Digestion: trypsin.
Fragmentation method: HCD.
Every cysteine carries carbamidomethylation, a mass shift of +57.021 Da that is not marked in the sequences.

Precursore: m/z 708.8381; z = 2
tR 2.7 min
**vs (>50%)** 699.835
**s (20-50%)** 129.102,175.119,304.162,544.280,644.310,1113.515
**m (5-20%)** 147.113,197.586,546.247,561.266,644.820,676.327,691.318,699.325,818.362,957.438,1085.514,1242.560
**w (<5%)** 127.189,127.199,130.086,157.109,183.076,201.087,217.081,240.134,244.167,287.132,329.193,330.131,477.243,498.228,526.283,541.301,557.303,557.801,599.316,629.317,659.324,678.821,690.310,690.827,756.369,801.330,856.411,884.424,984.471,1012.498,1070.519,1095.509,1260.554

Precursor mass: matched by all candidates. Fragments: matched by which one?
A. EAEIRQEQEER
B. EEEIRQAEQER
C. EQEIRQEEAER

A, sequence EAEIRQEQEER.

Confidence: firm
Assigned peaks:
- 699.835: prec-H2O^2
- 544.280: y8^2
- 304.162: y2
- 1113.515: b9
- 644.310: y10^2
- 175.119: y1
- 1242.560: b10
- 561.266: y4
- 818.362: y6
- 957.438: y7-NH3
- 856.411: b7
- 984.471: b8
- 1095.509: b9-H2O
- 330.131: b3
- 690.310: y5
- 183.076: b2-H2O
- 201.087: b2
- 599.316: b5
- 1070.519: y8-NH3
- 801.330: y6-NH3
- 287.132: y2-NH3
- 157.109: y1-H2O